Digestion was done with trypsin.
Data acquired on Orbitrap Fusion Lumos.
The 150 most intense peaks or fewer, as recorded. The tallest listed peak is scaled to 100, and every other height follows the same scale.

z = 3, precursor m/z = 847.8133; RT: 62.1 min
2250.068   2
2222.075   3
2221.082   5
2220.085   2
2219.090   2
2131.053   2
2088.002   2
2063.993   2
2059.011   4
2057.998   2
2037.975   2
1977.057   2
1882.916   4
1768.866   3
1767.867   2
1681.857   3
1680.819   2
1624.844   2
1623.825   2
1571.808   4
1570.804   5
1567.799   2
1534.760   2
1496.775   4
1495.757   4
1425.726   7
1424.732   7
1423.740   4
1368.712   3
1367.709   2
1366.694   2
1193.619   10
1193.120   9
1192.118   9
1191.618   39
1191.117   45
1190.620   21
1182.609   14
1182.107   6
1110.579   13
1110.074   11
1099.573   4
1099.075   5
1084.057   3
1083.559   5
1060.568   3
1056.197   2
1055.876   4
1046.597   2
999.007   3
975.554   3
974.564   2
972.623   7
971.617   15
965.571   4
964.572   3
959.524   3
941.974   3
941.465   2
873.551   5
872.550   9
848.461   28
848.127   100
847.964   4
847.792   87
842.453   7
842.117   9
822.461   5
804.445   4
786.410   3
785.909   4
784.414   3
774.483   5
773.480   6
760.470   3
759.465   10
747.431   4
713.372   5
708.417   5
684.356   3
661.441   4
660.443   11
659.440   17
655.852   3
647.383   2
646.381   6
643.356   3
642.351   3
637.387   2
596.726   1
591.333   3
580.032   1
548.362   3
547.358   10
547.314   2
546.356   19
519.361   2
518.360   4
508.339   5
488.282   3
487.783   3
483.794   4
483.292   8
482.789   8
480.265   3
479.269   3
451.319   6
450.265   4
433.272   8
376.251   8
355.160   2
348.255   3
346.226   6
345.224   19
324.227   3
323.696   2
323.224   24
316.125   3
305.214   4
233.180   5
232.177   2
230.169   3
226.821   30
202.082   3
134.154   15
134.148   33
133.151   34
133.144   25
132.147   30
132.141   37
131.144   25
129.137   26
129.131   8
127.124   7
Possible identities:
* [+304.2071]-QNVLLVPQEGVTHNAQ[+0.9840]GK[+304.2071] [0.99]
Modified residues: a TMTpro tag on the N-terminus, deamidation on Q16 and a TMTpro tag on K18
Elemental formula: C99[13C]14H187N27[15N]4O34
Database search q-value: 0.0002
Residues whose order the peaks leave open: P7-V11
Assigned peaks:
  127.124 reporter ion
  129.131 reporter ion
  129.137 reporter ion
  131.144 reporter ion
  132.141 reporter ion
  132.147 reporter ion
  133.144 reporter ion
  133.151 reporter ion
  134.148 reporter ion
  134.154 reporter ion
  305.214 tag ion
  433.272 b1
  451.319 y1
  480.265 y6(2+)
  508.339 y2
  547.314 b2
  637.387 y3
  646.381 b3
  647.383 b3 isotope
  708.417 y4
  759.465 b4
  760.470 b4 isotope
  785.909 y12(2+)
  786.410 y12(2+) isotope
  822.461 y5
  872.550 b5
  873.551 b5 isotope
  959.524 y6
  971.617 b6
  972.623 b6 isotope
  1060.568 y7
  1570.804 y12
  1571.808 y12 isotope